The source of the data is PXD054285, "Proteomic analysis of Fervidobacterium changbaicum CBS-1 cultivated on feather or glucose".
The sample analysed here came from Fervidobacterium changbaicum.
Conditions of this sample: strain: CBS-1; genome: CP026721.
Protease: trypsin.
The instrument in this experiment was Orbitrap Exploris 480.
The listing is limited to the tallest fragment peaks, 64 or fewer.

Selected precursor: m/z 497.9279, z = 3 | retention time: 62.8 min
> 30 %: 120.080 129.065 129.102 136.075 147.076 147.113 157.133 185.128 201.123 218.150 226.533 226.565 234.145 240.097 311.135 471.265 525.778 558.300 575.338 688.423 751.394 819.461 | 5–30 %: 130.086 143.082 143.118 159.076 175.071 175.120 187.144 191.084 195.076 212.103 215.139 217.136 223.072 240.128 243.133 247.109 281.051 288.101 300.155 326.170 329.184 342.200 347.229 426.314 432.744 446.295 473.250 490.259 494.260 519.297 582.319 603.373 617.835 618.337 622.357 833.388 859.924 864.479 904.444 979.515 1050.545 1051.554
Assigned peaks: y1+ +K at 147.11 | y2+ +A at 218.15 | y4+ +FE at 494.26 | y5+ +K at 622.36 | y6+ +E at 751.39 | y7+ +L at 864.48 | y7++ at 432.74 | y8+ +D at 979.52 | y8++ at 490.26 | y9+ +A at 1050.55 | y9++ at 525.78 | y10++ +L at 582.32 | y11++ +A at 617.84 | y1-H2O+ at 129.10 | y1-NH3+ at 130.09 | y2-NH3+ at 201.12 | y3-H2O+ at 329.18 | b2-H2O+ at 240.10 | b3-H2O+ at 311.14 | int. LAD at 300.16 | immonium F at 120.08 | y11++ isotope at 618.34 | y9+ isotope at 1051.55
Candidate peptides:
#1 EQALADLEKFEAK, probability 99%
Calculated monoisotopic mass: 1490.7617 Da
Share of listed intensity explained: 41%
Bonds covered: 10 of 12
From protein: Phospho-sugar mutase (CBS1_09450, A0AAE5XD35)
Position in protein: 460-472
Organism: Fervidobacterium changbaicum
Precursor neutral mass: 1490.762 Da
Order not shown by the fragments: E1-Q2, F10-E11
Another precursor seems to contribute: SSMLEVLSK [z=2] - b2+ at 175.07 | y2+ at 234.15 | y3+ at 347.23 | y4+ at 446.30 | y5+ at 575.34 | y6+ at 688.42 | y7+ at 819.46